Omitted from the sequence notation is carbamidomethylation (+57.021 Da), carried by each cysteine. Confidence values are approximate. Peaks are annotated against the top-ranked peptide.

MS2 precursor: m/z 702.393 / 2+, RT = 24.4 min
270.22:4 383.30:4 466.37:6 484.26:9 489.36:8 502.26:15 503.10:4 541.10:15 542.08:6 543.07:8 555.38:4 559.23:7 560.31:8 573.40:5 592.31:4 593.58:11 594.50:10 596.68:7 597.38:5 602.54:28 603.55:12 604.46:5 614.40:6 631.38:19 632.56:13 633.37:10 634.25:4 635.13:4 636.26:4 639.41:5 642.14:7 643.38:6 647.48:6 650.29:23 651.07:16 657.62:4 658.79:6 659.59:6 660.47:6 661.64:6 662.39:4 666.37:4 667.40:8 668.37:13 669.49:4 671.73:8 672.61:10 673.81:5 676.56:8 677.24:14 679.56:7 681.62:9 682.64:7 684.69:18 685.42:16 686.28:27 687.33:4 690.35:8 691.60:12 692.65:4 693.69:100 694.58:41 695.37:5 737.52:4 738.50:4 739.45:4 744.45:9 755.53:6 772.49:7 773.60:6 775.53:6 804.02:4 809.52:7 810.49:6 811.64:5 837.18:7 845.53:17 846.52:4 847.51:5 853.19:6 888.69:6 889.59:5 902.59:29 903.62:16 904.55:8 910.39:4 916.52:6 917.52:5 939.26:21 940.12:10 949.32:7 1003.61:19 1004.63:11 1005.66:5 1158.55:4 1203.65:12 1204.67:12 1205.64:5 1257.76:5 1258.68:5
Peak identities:
y6	631.38
y7	744.45
y8	845.53
y9	902.59
y10	1003.61
y12	1203.65
y12^2	602.54
b5	502.26
b12	1158.55
b13	1257.76
y6-NH3	614.40
b3-H2O	270.22
b4-H2O	383.30
b5-H2O	484.26
b8-H2O	755.53
precursor-H2O^2	693.69
b5 13C	503.10
y8 13C	846.52
y9 13C	903.62
y10 13C	1004.63
b13 13C	1258.68
Candidate peptides:
#1 TVSLTGTIDNGVVK [firm]
Modified residues: none; Formula: C60H106N16O22; Monoisotopic mass: 1402.7668 Da; Matched intensity: 34%; Bond coverage: 8 of 13; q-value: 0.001; Protein match: Paraflagellar rod protein 2C (LINJ_16_1510, A0A381MH18); Residues: 142-155; Observed mass: 1402.771 Da

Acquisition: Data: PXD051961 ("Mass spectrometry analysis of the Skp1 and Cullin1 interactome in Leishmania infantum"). The sample comes from Leishmania infantum. Affinity purification–mass spectrometry was used to define the interactomes of the Cullin-1-RING ligase components SKP1 and CUL1 in Leishmania infantum promastigotes. Lines expressing endogenously tagged 3xmyc-mCherry::SKP1 or 3xmyc-mCherry::CUL1 (three replicates each) were immunoprecipitated with anti-myc beads and compared to the untagged parental Cas9 T7 line (two replicates) as a negative control. Conditions of this sample: material: promastigote cells; genotype: 3xmyc-mCherry::CUL1 tagged; treatment: anti-myc pull-down, bait CUL1; extract: anti-myc immunoprecipitate, on-bead tryptic digest. Cleaved with trypsin. Instrument used: LTQ Orbitrap Velos. Fragmentation used: CID. Fragments were measured at unit resolution, so match them within 0.5 m/z.